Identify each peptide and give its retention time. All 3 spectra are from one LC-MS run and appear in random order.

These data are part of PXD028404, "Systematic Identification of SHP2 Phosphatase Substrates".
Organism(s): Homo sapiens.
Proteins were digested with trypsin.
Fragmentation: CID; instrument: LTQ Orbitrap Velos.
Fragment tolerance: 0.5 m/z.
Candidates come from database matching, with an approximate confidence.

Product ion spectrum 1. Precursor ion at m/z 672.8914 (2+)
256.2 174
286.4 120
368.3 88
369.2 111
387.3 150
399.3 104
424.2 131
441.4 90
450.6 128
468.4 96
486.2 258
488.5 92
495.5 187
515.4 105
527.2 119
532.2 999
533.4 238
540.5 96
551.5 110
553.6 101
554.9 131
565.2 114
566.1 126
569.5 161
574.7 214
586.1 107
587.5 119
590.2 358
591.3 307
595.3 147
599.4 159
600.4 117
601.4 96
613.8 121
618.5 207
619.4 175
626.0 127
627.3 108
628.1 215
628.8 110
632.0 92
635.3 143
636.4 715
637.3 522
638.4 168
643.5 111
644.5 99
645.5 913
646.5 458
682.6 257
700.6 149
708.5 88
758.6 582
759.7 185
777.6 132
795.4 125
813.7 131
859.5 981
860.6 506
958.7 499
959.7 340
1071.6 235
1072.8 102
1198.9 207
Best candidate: SSVIVTLLDQAAK
Certainty: confident
Interpreted peaks: 256.2 is b(3)-H2O, 369.2 is b(4)-H2O, 387.3 is b(4), 399.3 is y(4)-H2O, 468.4 is b(5)-H2O, 486.2 is b(5), 515.4 is y(5)-NH3, 532.2 is y(5), 569.5 is b(6)-H2O, 586.1 is y(11)++, 587.5 is b(6), 645.5 is y(6), 646.5 is y(6) isotope, 700.6 is b(7), 758.6 is y(7), 759.7 is y(7) isotope, 813.7 is b(8), 859.5 is y(8), 860.6 is y(8) isotope, 958.7 is y(9), 959.7 is y(9) isotope, 1071.6 is y(10), 1072.8 is y(10) isotope, 1198.9 is b(12)
RT (min): 57.3

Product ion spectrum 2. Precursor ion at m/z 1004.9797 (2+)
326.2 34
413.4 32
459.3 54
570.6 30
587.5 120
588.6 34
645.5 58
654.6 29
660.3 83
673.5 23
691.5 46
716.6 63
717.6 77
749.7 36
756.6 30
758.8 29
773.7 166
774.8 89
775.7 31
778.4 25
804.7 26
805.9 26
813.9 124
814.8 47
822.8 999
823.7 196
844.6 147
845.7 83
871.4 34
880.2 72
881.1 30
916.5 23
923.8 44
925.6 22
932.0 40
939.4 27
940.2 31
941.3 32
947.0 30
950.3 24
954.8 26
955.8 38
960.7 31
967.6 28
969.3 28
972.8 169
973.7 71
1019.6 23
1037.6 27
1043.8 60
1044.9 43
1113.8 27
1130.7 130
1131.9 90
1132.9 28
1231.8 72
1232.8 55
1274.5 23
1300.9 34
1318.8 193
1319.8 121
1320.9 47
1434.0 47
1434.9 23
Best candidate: YSDPLDSTSAQAGEGVQRK
Certainty: confident
Interpreted peaks: 413.4 is y(3)-H2O, 587.5 is y(5), 588.6 is y(5) isotope, 660.3 is y(13)++, 673.5 is b(6)-H2O, 691.5 is b(6), 716.6 is y(6), 717.6 is y(14)++, 756.6 is y(7)-NH3, 773.7 is y(7), 774.8 is y(7) isotope, 778.4 is b(7), 813.9 is y(16)-H2O++, 822.8 is y(16)++, 844.6 is y(8), 845.7 is y(8) isotope, 880.2 is y(17)++, 972.8 is y(9), 973.7 is y(9) isotope, 1019.6 is b(10)-H2O, 1037.6 is b(10), 1043.8 is y(10), 1044.9 is y(10) isotope, 1130.7 is y(11), 1131.9 is y(11) isotope, 1231.8 is y(12), 1232.8 is y(12) isotope, 1300.9 is y(13)-H2O, 1318.8 is y(13), 1319.8 is y(13) isotope
RT (min): 48.7

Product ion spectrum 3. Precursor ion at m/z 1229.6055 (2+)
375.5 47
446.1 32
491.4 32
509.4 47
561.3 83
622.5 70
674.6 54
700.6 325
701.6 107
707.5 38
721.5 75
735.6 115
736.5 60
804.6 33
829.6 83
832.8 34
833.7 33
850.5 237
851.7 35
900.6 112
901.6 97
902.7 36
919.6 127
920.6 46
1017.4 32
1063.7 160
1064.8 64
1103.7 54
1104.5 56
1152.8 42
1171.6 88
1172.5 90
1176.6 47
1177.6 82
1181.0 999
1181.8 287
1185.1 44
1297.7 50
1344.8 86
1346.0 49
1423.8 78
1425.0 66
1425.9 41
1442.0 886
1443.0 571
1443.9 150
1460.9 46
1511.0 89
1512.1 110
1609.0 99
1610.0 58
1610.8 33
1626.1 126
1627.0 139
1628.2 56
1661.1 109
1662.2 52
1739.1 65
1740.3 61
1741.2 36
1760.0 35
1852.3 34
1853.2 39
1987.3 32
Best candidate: PGPQELLDS(+79.97)PPALYAEPLDSLR
Certainty: confident
Interpreted peaks: 375.5 is y(3), 491.4 is b(5)-H2O, 509.4 is b(5), 622.5 is b(6), 700.6 is y(6), 701.6 is y(6) isotope, 707.5 is a(7), 721.5 is y(13)++, 735.6 is b(7), 736.5 is b(7) isotope, 829.6 is y(7), 850.5 is b(8), 851.7 is b(8) isotope, 900.6 is y(8), 919.6 is b(9)-H3PO4, 920.6 is b(9)-H3PO4 isotope, 1017.4 is b(9), 1063.7 is y(9), 1064.8 is y(9) isotope, 1103.7 is y(20)-H3PO4++, 1152.8 is y(20)++, 1172.5 is y(21)-H2O++, 1181.0 is precursor-H3PO4++, 1297.7 is b(13)-H3PO4, 1344.8 is y(12), 1346.0 is y(12) isotope, 1423.8 is y(13)-H2O, 1442.0 is y(13), 1443.0 is y(13) isotope, 1460.9 is b(14)-H3PO4, 1511.0 is y(14)-H3PO4, 1609.0 is y(14), 1610.0 is y(14) isotope, 1626.1 is y(15)-H3PO4, 1627.0 is y(15)-H3PO4 isotope, 1661.1 is b(16)-H3PO4, 1662.2 is b(16)-H3PO4 isotope, 1739.1 is y(16)-H3PO4, 1740.3 is y(16)-H3PO4 isotope
RT (min): 58.0